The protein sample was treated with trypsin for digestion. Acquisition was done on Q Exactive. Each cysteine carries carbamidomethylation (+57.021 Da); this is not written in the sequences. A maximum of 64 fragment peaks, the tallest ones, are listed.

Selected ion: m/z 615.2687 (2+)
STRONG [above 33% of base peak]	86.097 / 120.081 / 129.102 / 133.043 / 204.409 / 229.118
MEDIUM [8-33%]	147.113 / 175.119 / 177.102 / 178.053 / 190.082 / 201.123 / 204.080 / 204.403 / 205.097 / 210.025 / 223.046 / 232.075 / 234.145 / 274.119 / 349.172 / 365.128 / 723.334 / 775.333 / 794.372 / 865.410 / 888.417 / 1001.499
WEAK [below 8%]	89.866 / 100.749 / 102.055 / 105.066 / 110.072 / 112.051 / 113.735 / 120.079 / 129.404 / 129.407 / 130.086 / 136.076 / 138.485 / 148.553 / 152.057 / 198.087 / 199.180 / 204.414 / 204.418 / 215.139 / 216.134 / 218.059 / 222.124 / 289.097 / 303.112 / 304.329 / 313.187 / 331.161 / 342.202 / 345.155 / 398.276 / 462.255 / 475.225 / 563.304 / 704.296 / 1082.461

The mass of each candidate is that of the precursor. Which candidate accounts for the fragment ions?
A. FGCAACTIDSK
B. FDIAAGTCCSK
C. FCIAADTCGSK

(A)

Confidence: 0.99
Ions assigned: 86.097 -> imm(L/I); 120.081 -> imm(F); 129.102 -> y1-H2O; 130.086 -> y1-NH3; 133.043 -> imm(C(cam)); 147.113 -> y1; 177.102 -> a2; 205.097 -> b2; 216.134 -> y2-H2O; 234.145 -> y2; 289.097 -> internal GCA; 303.112 -> internal CAA; 331.161 -> y3-H2O; 349.172 -> y3; 365.128 -> b3; 462.255 -> y4; 563.304 -> y5; 723.334 -> y6; 794.372 -> y7; 865.410 -> y8; 1082.461 -> y10